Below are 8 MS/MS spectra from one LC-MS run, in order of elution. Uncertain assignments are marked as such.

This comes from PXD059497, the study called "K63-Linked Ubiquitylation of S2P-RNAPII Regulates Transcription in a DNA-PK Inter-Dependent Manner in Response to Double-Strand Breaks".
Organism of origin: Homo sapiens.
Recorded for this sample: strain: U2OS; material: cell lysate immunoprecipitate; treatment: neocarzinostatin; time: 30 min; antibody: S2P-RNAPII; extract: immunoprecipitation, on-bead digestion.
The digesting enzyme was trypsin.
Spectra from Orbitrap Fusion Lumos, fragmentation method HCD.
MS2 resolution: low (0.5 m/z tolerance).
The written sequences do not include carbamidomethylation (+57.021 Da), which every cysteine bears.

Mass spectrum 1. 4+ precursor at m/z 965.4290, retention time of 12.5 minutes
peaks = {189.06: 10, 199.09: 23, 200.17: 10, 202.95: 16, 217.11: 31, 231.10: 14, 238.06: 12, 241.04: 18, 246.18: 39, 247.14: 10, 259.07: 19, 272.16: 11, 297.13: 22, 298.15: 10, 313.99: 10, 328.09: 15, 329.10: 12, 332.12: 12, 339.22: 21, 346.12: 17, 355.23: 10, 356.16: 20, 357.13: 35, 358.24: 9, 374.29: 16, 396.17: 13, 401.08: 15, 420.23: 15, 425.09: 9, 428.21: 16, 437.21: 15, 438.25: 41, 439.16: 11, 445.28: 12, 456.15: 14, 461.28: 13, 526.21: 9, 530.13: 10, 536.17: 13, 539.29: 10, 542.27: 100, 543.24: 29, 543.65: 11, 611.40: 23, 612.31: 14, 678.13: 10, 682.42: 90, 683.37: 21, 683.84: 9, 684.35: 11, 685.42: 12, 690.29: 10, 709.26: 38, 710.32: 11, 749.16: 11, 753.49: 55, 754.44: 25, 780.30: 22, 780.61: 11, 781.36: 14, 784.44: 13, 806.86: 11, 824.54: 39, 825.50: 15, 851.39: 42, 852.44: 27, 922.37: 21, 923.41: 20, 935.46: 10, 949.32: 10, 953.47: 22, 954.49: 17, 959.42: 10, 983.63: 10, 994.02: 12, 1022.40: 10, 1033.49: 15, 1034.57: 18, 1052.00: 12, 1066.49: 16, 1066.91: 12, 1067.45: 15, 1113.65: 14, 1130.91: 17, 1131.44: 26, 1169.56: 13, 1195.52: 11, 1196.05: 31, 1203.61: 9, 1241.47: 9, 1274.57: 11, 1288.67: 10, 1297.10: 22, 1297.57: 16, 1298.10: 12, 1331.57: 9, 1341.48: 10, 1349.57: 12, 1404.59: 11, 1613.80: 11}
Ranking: {"TGPTVTQVKAEKQEDSESSEEESDSEEAAAS[Phospho]PAQVK": "very high, 98%"}
Modifications: phosphorylation on S31 | Precursor error: +0.5 ppm | Bond coverage: 16 of 35 | Source protein: Treacle protein (TCOF1, Q13428) | Precursor neutral mass: 3857.687 Da
Peak assignments:
b(3)-18	238.06
y(2)	246.18
y(6)^2	355.23
y(3)-18	356.16
b(4)	357.13
b(4)+i	358.24
y(3)	374.29
y(4)-17 or a(5)	428.21
b(5)-18	438.25
b(5)-18+i	439.16
y(4)	445.28
b(5)	456.15
y(10)^2	526.21
y(5)	542.27
y(5)+i	543.24
y(7)-98	682.42
y(7)-98+i	683.37
y(6)	709.26
y(6)+i	710.32
y(8)-98	753.49
y(8)-98+i	754.44
y(7)	780.30
b(8)	784.44
b(15)^2	806.86
y(9)-98	824.54
y(9)-98+i	825.50
y(8)	851.39
y(8)+i	852.44
y(9)	922.37
y(10)-98	953.47
b(20)^2	1066.49
b(21)^2	1131.44
y(12)-98	1169.56
b(22)^2	1195.52
b(26)^2	1404.59

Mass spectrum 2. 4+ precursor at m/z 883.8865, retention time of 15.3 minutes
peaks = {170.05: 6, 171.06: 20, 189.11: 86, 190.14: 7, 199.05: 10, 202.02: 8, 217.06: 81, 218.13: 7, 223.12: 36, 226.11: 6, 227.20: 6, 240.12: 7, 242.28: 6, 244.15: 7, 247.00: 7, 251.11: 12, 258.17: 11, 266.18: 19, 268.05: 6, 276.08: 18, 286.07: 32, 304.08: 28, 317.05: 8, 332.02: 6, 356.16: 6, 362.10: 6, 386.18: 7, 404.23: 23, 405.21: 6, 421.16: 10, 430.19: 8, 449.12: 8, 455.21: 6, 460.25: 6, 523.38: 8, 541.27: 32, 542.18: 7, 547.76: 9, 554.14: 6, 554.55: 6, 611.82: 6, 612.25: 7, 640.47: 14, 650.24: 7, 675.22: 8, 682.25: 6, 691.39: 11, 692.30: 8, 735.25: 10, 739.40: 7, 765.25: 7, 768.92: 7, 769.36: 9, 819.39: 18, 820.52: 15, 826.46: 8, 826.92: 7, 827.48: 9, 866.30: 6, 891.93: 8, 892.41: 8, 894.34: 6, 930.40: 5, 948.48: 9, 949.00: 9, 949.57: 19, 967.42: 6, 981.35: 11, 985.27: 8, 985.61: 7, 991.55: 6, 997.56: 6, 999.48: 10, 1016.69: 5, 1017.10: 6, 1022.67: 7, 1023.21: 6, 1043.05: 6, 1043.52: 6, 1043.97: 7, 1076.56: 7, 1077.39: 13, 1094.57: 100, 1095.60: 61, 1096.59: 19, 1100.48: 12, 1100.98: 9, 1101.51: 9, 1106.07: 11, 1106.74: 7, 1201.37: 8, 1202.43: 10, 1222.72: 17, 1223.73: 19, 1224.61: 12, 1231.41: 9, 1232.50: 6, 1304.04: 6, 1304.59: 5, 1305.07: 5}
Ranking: {"SESYSEDKCDMDSTNMDSNLKPEEVVHKEK selected as M+1": "very high, 99%"}
Modifications: only the fixed ones | Bond coverage: 19 of 29 | Source protein: Biorientation of chromosomes in cell division protein 1-like 1 (BOD1L1, Q8NFC6) | Precursor neutral mass: 3531.517 Da (M+1 peak)
Peak assignments:
a(2)	189.11
b(2)-18	199.05
b(2)	217.06
y(2)-18	258.17
y(2) or a(3)	276.08
b(3)-18	286.07
b(3)	304.08
y(3)-18	386.18
y(3)	404.23
y(3)+i	405.21
b(4)-18	449.12
y(4)-18	523.38
y(4)	541.27
y(4)+i	542.18
y(9)^2	547.76
b(5)	554.14
y(10)^2	611.82
y(5)	640.47
y(6)	739.40
y(13)^2	768.92
y(14)^2	826.46
y(15)^2	891.93
y(16)^2	949.00
y(8)	997.56
y(17)^2	999.48
y(18)^2	1043.05
y(9)-18	1076.56
y(9)	1094.57
y(9)+i	1095.60
y(19)^2	1100.48
y(28)^3	1106.07
b(10)	1201.37
y(10)	1222.72
y(21)^2	1223.73

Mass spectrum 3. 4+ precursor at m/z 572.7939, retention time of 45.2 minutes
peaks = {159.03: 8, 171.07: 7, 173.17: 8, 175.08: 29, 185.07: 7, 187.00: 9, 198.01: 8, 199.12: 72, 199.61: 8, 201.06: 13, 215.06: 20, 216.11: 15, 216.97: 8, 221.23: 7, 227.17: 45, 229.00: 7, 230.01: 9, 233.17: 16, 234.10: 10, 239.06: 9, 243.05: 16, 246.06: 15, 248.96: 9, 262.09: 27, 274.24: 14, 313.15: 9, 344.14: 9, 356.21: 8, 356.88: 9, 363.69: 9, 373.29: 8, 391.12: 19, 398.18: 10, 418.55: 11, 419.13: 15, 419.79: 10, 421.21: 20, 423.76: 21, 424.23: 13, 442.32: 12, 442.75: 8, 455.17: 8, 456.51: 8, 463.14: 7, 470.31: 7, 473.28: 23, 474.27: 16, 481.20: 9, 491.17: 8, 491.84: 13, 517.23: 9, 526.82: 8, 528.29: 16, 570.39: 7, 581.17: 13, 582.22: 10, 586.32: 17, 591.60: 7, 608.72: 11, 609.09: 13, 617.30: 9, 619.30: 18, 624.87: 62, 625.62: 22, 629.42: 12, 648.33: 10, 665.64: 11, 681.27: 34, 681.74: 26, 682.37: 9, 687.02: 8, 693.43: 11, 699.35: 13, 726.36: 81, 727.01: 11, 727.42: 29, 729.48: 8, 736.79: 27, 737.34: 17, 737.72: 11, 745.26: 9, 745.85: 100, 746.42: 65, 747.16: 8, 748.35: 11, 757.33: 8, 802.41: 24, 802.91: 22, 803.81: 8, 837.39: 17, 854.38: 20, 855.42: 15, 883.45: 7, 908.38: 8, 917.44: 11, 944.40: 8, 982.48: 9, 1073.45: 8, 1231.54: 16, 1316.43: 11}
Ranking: {"DNKDLIVCLFSKQPTHESR selected as M+1": "very high, 99%"}
Modifications: only the fixed ones | Bond coverage: 15 of 18 | Source protein: Unconventional myosin-Id (MYO1D, O94832) | Precursor neutral mass: 2287.146 Da (M+1 peak)
Peak assignments:
y(1)	175.08
b(2)	230.01
y(2)	262.09
y(6)^2	363.69
y(3)	391.12
b(4)-18	455.17
y(4)	528.29
b(5)	586.32
y(10)^2	608.72
y(5)	629.42
y(11)^2	665.64
b(6)	699.35
y(6)	726.36
y(12)^2	745.85
y(7)-17	837.39
y(7)	854.38
y(15)^2	908.38
y(8)	982.48

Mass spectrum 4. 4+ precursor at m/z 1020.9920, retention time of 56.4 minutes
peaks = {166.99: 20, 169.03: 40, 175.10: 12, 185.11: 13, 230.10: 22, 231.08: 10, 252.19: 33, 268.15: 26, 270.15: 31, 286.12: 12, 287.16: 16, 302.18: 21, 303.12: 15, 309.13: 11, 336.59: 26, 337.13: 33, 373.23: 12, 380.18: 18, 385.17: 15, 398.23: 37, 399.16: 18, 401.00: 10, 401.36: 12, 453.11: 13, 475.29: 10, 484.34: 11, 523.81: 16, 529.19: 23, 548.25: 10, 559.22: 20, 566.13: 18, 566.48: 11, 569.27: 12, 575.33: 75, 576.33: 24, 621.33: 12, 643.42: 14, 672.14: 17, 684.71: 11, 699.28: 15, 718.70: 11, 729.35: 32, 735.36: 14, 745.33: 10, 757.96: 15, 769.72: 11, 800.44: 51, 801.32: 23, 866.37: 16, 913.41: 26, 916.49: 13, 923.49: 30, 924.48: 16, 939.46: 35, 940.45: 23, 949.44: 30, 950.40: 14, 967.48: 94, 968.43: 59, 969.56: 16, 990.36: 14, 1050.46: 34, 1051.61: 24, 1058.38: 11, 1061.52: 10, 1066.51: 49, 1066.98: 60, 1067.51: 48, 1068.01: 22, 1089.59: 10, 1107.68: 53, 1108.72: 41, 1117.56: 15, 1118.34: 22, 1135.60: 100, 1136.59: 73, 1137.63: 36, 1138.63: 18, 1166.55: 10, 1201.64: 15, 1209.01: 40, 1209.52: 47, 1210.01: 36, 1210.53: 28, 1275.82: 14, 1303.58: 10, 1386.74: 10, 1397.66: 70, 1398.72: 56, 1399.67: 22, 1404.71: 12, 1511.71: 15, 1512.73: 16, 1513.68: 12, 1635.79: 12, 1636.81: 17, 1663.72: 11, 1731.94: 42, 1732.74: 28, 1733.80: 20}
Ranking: {"RPSYAPPPTPAPATQMPSTPGFVGYNPYSHLAYNNYR selected as M+1": "low, 50%", "RPSYAPPPTPAPATQMPSTPGFVGYN[Deamidated]PYSHLAYNNYR": "low, 40%", "another sequence or form": "very low, 10%"}
The 1 Da shift has two readings: isotope or deamidation.
Source protein: SWI/SNF-related matrix-associated actin-dependent regulator of chromatin subfamily E member 1 (SMARCE1, Q969G3) | Precursor neutral mass: 4079.939 Da (M+1 peak)
Peak assignments (best match):
y(1)	175.10
b(7)^2	385.17
b(9)^2	484.34
y(4)-18	548.25
y(9)^2	569.27
b(5)	575.33
b(5)+i	576.33
y(5)	729.35
y(19)^3	745.33
y(6)	800.44
y(6)+i	801.32
b(8) or y(14)^2	866.37
y(7)	913.41
b(9)	967.48
b(9)+i	968.43
y(8)	1050.46
y(8)+i	1051.61
y(18)^2	1066.98
b(11)	1135.60
b(11)+i	1136.59
y(21)^2	1209.52
b(14)-18	1386.74
y(11)	1397.66
y(11)+i	1398.72
b(14)	1404.71
y(12)	1511.71
y(12)+i	1512.73
b(16)	1663.72
y(14)	1731.94
y(14)+i	1732.74

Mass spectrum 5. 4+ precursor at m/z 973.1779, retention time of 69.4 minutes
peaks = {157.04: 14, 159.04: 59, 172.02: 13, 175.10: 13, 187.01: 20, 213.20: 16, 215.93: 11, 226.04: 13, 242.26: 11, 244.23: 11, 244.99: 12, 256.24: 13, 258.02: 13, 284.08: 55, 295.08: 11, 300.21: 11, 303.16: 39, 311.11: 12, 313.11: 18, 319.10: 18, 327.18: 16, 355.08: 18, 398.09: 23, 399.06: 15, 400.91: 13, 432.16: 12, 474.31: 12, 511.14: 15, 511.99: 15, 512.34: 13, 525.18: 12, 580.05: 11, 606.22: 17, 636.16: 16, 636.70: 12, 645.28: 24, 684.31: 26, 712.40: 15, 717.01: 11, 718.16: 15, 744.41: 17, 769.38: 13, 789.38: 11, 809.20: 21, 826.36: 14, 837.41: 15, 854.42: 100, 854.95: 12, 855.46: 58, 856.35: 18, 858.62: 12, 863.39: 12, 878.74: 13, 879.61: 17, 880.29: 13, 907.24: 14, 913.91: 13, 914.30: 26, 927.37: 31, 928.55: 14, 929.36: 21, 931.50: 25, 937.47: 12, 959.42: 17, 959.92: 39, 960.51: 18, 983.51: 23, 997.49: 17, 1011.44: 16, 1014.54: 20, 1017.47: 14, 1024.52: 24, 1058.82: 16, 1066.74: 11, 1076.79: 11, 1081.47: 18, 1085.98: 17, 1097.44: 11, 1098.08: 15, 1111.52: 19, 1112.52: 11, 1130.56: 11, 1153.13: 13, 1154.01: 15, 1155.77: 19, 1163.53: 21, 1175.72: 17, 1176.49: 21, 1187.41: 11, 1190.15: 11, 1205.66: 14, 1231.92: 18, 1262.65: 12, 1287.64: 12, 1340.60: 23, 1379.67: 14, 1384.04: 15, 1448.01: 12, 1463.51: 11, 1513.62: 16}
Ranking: {"DAPWNNQPDAAWNSQFEGPWNSQHEQ[Deamidated]PPWGGGQR": "low, 55%", "DAPWNNQPDAAWNSQFEGPWN[Deamidated]SQHEQPPWGGGQR": "very low, 20%", "DAPWNNQPDAAWNSQFEGPWNSQ[Deamidated]HEQPPWGGGQR": "very low, 5%", "another sequence or form": "very low, 20%"}
Too few site-determining ions to place the modification firmly.
Source protein: Calcium homeostasis endoplasmic reticulum protein (CHERP, Q8IWX8) | Precursor neutral mass: 3888.682 Da
Peak assignments (best match):
Imm-W	159.04
y(1)	175.10
b(2)	187.01
b(3)	284.08
y(2)	303.16
y(5)	474.31
b(7)	826.36
y(8)-17	837.41
y(8)	854.42
y(17)^2	959.92
y(9)	983.51
y(18)^2	1024.52
a(10)	1081.47
y(19)^2	1098.08
y(10)	1112.52
y(21)^2	1205.66
y(22)^2	1262.65

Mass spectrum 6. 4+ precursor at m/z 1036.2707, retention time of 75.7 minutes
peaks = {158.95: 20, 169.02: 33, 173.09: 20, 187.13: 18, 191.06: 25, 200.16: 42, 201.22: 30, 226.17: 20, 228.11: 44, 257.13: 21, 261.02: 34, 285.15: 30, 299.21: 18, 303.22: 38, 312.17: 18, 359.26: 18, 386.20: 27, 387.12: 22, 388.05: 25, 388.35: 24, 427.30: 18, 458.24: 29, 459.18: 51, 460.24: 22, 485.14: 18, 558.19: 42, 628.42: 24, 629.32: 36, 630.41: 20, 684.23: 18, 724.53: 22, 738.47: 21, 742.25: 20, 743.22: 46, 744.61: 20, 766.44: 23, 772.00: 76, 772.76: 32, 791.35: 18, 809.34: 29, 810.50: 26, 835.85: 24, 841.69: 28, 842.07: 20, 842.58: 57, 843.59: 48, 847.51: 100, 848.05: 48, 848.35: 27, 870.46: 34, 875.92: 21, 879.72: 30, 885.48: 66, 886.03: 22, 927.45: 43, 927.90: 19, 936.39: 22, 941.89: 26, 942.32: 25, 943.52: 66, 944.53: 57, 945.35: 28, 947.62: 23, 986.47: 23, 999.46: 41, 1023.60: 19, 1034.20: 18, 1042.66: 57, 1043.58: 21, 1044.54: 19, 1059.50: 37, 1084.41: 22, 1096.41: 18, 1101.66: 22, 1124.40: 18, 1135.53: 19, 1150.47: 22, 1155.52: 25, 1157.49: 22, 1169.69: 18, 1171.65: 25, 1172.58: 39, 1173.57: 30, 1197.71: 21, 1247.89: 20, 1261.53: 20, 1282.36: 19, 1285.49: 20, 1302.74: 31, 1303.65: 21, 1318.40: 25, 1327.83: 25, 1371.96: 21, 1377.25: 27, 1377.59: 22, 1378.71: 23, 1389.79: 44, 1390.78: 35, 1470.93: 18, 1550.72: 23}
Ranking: {"VSGNKTDQDNIQKQFDQDHNINLVSMEVTVNAVAGALK selected as M+1": "moderate, 70%", "VSGNKTDQDNIQKQFDQDHN[Deamidated]INLVSMEVTVNAVAGALK": "very low, 15%", "VSGNKTDQDNIQKQFDQDHNIN[Deamidated]LVSMEVTVNAVAGALK": "very low, 5%"}
The 1 Da shift has two readings: isotope or deamidation.
Source protein: Rho GTPase-activating protein 5 (ARHGAP5, Q13017) | Precursor neutral mass: 4141.054 Da (M+1 peak)
Peak assignments (best match):
b(2)-18	169.02
b(2)	187.13
b(3)-18	226.17
y(4)	388.35
y(5)	459.18
y(6)	558.19
y(7)	629.32
b(7)-18	684.23
y(8)	743.22
b(20)^3	772.00
y(9)	842.58
b(22)^3	847.51
b(23)^3	885.48
b(9)-18	927.45
y(10)	943.52
y(11)	1042.66
y(11)+i	1043.58
b(10)	1059.50
b(11)-17	1155.52
b(20)^2	1157.49
y(12)	1171.65
b(11)	1172.58
b(11)+i	1173.57
y(13)	1302.74
y(13)+i	1303.65
y(14)	1389.79
y(14)+i	1390.78
b(27)^2	1550.72

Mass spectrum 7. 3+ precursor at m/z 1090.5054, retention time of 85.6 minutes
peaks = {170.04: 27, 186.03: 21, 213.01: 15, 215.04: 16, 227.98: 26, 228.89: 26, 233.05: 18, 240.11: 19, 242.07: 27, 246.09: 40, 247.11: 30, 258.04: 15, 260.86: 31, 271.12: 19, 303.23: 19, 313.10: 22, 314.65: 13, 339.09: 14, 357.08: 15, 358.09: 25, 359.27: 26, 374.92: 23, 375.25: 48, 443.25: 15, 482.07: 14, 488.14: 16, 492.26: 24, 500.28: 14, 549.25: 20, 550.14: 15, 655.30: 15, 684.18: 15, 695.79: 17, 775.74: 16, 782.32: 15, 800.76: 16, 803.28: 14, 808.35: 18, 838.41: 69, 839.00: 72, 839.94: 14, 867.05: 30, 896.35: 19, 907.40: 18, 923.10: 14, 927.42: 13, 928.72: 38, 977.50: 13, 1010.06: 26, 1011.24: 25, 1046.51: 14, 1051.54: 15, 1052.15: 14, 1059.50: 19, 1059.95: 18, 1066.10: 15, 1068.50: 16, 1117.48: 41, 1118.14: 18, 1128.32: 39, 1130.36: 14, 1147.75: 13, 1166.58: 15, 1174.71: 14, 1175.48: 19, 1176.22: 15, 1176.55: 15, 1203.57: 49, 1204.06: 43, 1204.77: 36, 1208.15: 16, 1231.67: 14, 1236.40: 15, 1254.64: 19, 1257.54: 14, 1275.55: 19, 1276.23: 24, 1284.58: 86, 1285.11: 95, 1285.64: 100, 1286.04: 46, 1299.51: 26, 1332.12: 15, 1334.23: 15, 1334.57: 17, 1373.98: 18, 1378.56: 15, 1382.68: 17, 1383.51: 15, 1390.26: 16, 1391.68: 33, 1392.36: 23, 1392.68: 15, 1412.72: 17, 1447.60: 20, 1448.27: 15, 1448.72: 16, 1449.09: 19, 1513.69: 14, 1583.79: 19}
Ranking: {"NMELNVYGDDVEVDYRSYEVTVEN[Deamidated]FLR": "very low, 35%", "NMELN[Deamidated]VYGDDVEVDYRSYEVTVENFLR": "very low, 10%", "another sequence or form": "low, 55%"}
Too few site-determining ions to place the modification firmly.
Precursor neutral mass: 3268.494 Da
Peak assignments (best match):
b(2)	246.09
b(3)-18	357.08
b(3)-17	358.09
b(3)	375.25
b(4)	488.14
y(13)^2	839.00
y(14)^2	896.35
y(17)^2	1059.95
y(18)^2	1117.48
y(20)^2	1203.57
y(21)^2	1285.11
y(22)^2	1334.57
y(23)^2	1391.68
y(24)^2	1448.27
y(12)	1513.69

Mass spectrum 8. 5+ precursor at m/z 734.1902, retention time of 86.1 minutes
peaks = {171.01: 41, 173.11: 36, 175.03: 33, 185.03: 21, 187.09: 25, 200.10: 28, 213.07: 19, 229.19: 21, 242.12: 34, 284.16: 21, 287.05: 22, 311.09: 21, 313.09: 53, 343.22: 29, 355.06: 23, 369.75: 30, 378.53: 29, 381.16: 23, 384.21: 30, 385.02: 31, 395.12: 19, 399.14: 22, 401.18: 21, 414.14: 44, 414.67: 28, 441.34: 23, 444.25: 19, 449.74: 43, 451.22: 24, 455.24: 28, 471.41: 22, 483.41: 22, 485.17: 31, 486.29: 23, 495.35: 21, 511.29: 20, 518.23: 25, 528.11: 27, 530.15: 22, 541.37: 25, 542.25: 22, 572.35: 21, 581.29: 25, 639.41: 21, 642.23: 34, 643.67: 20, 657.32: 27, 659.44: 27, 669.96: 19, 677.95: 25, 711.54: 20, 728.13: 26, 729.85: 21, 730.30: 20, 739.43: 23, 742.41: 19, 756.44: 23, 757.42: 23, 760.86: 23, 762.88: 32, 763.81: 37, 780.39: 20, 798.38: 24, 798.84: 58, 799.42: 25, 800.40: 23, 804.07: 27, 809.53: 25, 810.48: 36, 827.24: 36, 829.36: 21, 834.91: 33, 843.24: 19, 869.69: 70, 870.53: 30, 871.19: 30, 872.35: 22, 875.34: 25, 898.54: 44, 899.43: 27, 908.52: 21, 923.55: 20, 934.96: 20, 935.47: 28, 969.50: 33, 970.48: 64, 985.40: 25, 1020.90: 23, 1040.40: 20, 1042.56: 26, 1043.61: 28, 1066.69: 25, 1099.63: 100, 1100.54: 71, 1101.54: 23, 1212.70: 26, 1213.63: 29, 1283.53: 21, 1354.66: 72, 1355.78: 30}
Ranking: {"EGKAAEAVAAAVGTGATTAAVMAAAGIAAIGPAKELEAER selected as M+1": "high, 90%"}
Modifications: none | Bond coverage: 13 of 39 | Source protein: Microtubule-associated protein 1B (MAP1B, P46821) | Precursor neutral mass: 3665.915 Da (M+1 peak)
Peak assignments:
y(1)	175.03
b(2)	187.09
b(5)^2	229.19
a(3) or y(2)-17	287.05
b(9)^2	414.14
b(10)^2	449.74
b(11)^2	485.17
b(15)^2 or y(12)^2	642.23
b(7)	657.32
b(16)^2 or y(13)^2	677.95
b(8)-17	739.43
b(8)	756.44
y(15)^2	762.88
b(9)	827.24
y(18)^2	869.69
b(10)	898.54
b(11)	969.50
y(9)	1042.56
y(10)	1099.63
y(10)+i	1100.54
y(11)	1212.70
y(12) or b(15)	1283.53
y(13) or b(16)	1354.66